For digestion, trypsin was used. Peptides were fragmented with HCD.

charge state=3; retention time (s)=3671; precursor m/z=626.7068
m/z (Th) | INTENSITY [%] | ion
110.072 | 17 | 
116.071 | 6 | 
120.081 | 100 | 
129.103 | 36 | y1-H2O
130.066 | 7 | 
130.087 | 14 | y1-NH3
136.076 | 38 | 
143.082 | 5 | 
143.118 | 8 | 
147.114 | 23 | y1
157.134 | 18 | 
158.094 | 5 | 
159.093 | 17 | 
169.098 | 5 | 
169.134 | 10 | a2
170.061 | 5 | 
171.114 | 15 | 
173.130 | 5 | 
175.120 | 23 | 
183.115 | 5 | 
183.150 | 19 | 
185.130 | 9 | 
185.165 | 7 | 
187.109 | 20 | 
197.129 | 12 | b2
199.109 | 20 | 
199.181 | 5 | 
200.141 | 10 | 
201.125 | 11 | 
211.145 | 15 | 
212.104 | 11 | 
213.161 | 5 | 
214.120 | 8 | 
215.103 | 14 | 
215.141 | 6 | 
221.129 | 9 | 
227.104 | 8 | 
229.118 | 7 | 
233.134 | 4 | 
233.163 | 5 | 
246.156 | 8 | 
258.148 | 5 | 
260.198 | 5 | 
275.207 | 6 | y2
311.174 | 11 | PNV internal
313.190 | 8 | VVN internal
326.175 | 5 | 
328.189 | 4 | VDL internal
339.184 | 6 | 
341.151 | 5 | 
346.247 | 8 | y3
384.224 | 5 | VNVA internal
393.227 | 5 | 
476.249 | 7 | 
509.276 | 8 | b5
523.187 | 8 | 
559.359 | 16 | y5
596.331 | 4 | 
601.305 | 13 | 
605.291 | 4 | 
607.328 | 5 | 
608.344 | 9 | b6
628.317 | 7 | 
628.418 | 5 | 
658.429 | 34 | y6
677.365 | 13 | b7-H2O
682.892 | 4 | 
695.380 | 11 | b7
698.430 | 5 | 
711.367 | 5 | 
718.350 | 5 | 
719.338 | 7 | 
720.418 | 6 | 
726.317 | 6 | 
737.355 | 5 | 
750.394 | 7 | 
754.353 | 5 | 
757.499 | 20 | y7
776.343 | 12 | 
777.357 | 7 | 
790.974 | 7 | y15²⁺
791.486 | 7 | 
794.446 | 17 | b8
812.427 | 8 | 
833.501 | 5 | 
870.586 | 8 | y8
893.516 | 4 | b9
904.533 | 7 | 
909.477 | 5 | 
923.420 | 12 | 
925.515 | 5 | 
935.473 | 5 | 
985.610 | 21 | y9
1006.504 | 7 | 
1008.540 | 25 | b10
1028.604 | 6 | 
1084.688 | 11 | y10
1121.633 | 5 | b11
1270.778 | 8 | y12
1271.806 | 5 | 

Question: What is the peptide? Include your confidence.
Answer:
1. VPTPNVSVVDLVVNVAKK (99%)

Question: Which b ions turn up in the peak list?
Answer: b2, b5, b6, b7, b8, b9, b10 and b11.

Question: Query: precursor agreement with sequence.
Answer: By calculation the m/z is 626.7068, which means an error of 0.0 ppm.